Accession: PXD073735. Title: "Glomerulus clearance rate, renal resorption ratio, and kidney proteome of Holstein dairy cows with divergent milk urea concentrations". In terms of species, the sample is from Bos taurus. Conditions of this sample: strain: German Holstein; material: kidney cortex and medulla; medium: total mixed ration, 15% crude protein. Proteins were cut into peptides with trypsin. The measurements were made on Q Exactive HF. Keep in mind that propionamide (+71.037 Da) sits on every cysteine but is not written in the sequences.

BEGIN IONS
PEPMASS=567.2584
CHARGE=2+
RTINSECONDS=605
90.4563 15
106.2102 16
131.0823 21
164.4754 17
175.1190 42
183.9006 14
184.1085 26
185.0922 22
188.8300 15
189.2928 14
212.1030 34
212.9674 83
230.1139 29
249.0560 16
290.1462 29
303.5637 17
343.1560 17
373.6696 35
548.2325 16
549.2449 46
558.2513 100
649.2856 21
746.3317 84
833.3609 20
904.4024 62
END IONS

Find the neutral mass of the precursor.
From (m/z − 1.00728) × 2 we get 1132.502 Da.

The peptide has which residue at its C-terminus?
R, arginine.

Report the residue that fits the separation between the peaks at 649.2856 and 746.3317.
A gap of 97.0461 fits proline (P), residue mass 97.0528.

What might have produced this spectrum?
#1 QTASPTEEDR (firm)

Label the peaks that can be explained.
y1 = 175.12; int SP = 185.09; b2-H2O = 212.10; b2 = 230.11; y2 = 290.15; y6++ = 373.67; y4 = 548.23; precursor-H2O++ = 558.25; y5 = 649.29; y6 = 746.33; y7 = 833.36; y8 = 904.40